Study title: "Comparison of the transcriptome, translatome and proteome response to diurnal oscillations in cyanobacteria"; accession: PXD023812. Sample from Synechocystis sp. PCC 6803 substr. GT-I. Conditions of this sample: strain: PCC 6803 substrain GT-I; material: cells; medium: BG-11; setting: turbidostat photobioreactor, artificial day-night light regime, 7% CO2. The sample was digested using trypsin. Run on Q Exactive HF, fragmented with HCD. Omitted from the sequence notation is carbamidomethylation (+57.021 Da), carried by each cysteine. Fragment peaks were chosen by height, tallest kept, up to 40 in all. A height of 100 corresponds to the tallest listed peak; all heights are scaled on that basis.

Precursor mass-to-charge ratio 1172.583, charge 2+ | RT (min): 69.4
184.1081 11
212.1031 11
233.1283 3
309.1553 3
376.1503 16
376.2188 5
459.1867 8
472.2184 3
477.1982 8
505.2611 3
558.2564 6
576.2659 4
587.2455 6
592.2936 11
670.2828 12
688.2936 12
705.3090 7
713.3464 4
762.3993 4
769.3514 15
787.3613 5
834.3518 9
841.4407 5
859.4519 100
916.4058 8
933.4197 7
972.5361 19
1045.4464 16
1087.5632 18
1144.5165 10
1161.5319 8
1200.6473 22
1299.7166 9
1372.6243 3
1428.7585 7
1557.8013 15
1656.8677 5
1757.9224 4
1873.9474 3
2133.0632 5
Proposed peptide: [+26.0157]-NAPYDTVEEVLDIPGLSETQK
Est. probability: 90%
Theoretical neutral mass: 2343.1482 Da; Bond coverage: 16 of 20; From protein: Photosystem II extrinsic protein U (psbU, Q55332); Location: 80-100; Neutral mass: 2343.151 Da; Stretches of unproven order: N1-A2, G15-L16, T19-K21
Labelled peaks:
184.1081 11 a2
212.1031 11 b2
233.1283 3 n/a
309.1553 3 b3
376.1503 16 internal PYD
376.2188 5 y3
459.1867 8 n/a
472.2184 3 b4
477.1982 8 internal PYDT
505.2611 3 y4
558.2564 6 n/a
576.2659 4 internal PYDTV
587.2455 6 b5
592.2936 11 y5
670.2828 12 b6-H2O
688.2936 12 b6
705.3090 7 internal PYDTVE
713.3464 4 n/a
762.3993 4 y7
769.3514 15 b7-H2O
787.3613 5 b7
834.3518 9 n/a
841.4407 5 y8-H2O
859.4519 100 y8
916.4058 8 b8
933.4197 7 n/a
972.5361 19 y9
1045.4464 16 b9
1087.5632 18 y10
1144.5165 10 b10
1161.5319 8 n/a
1200.6473 22 y11
1299.7166 9 y12
1372.6243 3 b12
1428.7585 7 y13
1557.8013 15 y14
1656.8677 5 y15
1757.9224 4 y16
1873.9474 3 n/a
2133.0632 5 y19